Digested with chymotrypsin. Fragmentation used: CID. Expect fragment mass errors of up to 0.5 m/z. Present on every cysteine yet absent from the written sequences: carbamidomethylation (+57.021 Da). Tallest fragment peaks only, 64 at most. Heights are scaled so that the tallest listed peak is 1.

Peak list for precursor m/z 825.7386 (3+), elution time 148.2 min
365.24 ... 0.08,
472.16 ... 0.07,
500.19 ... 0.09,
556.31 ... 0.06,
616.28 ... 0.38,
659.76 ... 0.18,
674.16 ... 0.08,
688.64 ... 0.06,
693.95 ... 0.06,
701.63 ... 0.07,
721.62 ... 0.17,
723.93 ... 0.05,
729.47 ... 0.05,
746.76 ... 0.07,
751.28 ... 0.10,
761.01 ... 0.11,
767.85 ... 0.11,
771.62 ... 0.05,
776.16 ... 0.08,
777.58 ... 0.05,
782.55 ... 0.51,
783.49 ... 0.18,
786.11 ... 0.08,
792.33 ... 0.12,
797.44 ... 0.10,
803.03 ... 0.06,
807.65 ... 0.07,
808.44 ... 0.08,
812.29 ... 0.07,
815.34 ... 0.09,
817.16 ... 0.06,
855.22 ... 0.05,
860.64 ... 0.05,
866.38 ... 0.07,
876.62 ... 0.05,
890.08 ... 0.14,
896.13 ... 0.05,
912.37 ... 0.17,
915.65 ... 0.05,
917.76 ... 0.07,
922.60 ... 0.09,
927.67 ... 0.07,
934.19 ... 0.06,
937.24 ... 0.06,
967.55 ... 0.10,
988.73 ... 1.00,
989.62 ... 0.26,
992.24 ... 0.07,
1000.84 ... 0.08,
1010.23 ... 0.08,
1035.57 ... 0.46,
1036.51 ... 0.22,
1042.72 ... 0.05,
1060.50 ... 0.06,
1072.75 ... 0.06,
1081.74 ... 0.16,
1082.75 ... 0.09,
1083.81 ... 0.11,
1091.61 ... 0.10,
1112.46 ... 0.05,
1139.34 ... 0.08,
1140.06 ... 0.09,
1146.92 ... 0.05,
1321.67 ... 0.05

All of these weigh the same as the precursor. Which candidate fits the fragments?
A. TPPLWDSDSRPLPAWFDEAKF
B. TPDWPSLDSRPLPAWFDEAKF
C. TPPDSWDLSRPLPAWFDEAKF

B. Matching b and y ions: 10 for A, 14 for B and 11 for C.

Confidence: firm
Ion assignments:
mz,ion
365.24,y3
500.19,b4
659.76,y17^3
721.62,y18^3
767.85,b14^2
782.55,y13^2
792.33,y20^3
797.44,b7
860.64,b15^2
912.37,b8
934.19,b16^2
988.73,y17^2
1081.74,y18^2
1091.61,b19^2
1139.34,y19^2